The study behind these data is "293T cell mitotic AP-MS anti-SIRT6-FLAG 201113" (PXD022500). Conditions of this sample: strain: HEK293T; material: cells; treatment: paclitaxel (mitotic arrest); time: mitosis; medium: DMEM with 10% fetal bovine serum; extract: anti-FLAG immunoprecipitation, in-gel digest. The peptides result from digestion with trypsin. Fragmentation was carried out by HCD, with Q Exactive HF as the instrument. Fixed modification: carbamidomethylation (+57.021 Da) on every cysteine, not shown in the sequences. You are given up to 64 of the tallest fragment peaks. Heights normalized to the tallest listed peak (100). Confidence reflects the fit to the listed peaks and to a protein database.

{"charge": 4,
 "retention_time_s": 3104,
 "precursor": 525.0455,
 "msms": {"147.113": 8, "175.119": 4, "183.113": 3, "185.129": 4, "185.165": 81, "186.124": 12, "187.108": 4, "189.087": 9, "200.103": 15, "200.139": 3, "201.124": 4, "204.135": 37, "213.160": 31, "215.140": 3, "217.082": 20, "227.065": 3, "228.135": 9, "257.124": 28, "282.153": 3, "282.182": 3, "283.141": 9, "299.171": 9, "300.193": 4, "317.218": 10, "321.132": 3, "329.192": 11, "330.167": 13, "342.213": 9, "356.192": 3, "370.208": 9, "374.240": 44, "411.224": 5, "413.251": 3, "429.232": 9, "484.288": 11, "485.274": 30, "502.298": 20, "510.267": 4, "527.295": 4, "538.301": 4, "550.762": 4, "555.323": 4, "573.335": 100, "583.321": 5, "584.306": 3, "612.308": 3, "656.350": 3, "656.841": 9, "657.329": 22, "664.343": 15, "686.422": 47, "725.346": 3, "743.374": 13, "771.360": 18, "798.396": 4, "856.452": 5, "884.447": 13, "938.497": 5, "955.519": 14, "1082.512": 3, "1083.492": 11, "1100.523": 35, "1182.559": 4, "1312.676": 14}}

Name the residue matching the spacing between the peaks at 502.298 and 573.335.
Observed difference: 71.037. Matching residue: alanine (A). Residue mass: 71.037.

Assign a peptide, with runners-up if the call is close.
VISELNGKNIEDVIAQGIGK, probability 99%

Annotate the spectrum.
- 147.113: y1
- 183.113: internal IS-H2O
- 185.129: internal IA
- 185.165: a2
- 186.124: y2-H2O
- 187.108: y2-NH3
- 189.087: internal SE-CO
- 200.103: internal AQ
- 200.139: internal LN-CO
- 201.124: internal IS
- 204.135: y2
- 213.160: b2
- 217.082: internal SE
- 228.135: internal LN
- 257.124: internal AQG
- 282.182: b3-H2O
- 299.171: internal QGI
- 300.193: b3
- 317.218: y3
- 330.167: internal ISE
- 356.192: internal QGIG
- 370.208: internal IAQG
- 374.240: y4
- 411.224: b4-H2O
- 413.251: internal LNGK
- 429.232: b4
- 485.274: y5-NH3
- 502.298: y5
- 573.335: y6
- 656.841: b12++
- 686.422: y7
- 938.497: b9-NH3
- 955.519: b9
- 1312.676: b12

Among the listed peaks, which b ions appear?
b2, b3, b4, b9 and b12.

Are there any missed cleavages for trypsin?
After K8; 1 in total.

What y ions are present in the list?
y1, y2, y3, y4, y5, y6 and y7.